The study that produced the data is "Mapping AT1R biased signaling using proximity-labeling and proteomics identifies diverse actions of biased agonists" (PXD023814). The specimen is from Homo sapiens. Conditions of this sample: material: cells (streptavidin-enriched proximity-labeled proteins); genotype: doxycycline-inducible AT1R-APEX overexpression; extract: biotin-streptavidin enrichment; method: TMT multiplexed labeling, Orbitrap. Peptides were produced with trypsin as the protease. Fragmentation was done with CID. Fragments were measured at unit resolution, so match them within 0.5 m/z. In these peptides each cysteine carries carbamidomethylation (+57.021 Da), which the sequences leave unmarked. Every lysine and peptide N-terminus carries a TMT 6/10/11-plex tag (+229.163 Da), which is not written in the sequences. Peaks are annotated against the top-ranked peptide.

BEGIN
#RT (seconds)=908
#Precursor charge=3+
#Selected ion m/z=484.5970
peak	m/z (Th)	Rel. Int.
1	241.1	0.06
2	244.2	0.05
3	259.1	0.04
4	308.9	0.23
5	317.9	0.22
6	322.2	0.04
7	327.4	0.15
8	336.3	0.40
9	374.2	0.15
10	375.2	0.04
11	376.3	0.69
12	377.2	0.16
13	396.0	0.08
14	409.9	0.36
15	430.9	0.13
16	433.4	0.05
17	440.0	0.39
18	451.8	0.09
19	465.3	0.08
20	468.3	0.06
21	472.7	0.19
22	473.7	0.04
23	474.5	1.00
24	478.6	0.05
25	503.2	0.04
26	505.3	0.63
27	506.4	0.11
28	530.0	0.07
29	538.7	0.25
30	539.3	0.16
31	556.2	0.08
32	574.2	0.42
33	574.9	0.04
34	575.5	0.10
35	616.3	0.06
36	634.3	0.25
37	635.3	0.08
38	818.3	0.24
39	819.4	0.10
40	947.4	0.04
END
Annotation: a1 at 259.1, y3++ at 317.9, b5-H2O++ at 327.4, b5++ at 336.3, y1 at 376.3, y1 isotope at 377.2, b6++ at 409.9, y5-H2O++ at 430.9, y5++ at 440.0, b7-H2O++ at 465.3, b7++ at 474.5, precursor-H2O+++ at 478.6, y2 at 505.3, y2 isotope at 506.4, b8++ or y7-H2O++ at 538.7, b4-H2O at 556.2, b4 at 574.2, y3-H2O at 616.3, y3 at 634.3, y3 isotope at 635.3, b6 at 818.3, b6 isotope at 819.4, b7 at 947.4
Likeliest peptide: GAESPFEEK
Conf.: 98%
Error: -1.2 ppm
Explained intensity: 80%
Bond coverage: 5 of 8
Taxon: Homo sapiens
Neutral mass: 1450.769 Da